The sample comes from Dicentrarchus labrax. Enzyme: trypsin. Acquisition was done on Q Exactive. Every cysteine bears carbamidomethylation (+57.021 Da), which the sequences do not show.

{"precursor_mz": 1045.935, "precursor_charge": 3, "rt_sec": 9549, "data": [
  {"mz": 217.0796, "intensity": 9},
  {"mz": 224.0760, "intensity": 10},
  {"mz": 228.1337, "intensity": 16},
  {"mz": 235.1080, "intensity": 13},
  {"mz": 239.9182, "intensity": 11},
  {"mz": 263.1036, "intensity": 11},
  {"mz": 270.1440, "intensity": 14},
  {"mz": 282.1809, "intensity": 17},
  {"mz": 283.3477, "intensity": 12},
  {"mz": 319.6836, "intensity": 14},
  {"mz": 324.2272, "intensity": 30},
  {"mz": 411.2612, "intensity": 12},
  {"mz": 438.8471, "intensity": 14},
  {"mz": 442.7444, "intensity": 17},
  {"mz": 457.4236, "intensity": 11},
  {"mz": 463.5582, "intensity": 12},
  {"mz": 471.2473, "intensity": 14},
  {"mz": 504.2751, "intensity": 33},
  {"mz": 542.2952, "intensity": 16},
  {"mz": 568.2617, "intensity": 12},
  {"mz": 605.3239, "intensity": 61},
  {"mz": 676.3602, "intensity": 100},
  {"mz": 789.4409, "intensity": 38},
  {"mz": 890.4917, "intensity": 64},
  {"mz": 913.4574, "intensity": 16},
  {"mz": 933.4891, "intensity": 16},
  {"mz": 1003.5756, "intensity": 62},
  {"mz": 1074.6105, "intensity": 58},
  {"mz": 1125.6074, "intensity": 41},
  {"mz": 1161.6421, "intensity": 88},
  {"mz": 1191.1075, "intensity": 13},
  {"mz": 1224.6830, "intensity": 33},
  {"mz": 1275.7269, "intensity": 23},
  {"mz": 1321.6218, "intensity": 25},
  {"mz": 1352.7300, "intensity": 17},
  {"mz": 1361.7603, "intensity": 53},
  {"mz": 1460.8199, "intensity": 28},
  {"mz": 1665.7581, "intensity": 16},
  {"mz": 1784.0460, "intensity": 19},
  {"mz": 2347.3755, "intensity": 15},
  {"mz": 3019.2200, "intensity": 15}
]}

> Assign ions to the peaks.
228.1337 → b3
324.2272 → int. PLL
504.2751 → y4
542.2952 → b6
605.3239 → y5
676.3602 → y6
789.4409 → y7
890.4917 → y8
913.4574 → b9
1003.5756 → y9
1074.6105 → y10
1125.6074 → b11
1161.6421 → y11
1224.6830 → b12
1352.7300 → b13
1361.7603 → y13
1460.8199 → y14
1784.0460 → y17

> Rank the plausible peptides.
GGISNILEELVVQPLLVSISALTLATETVR
Reliability: 99%

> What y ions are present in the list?
y4, y5, y6, y7, y8, y9, y10, y11, y13, y14 and y17.